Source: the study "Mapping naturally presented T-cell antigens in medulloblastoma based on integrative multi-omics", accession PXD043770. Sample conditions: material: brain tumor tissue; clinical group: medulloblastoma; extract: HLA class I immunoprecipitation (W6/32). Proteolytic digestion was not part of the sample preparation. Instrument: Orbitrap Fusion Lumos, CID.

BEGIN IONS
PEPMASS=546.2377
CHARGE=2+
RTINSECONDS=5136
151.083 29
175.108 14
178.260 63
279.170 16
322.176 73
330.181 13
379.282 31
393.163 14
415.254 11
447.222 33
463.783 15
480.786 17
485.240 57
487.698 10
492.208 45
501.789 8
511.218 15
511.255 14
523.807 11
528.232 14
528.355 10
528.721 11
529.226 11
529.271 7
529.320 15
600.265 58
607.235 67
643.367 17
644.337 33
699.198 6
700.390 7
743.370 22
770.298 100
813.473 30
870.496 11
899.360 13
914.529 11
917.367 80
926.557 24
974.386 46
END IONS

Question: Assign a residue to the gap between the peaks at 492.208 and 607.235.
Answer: The separation is 115.027, consistent with aspartate (D) at residue mass 115.027.

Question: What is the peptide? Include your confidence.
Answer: DTFQDYFGV
ID confidence: 99%
Could also be: -

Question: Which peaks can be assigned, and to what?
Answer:
175.11,y2
322.18,y3
485.24,y4
492.21,b4
600.27,y5
607.24,b5
770.30,b6
899.36,b7-H2O
917.37,b7
974.39,b8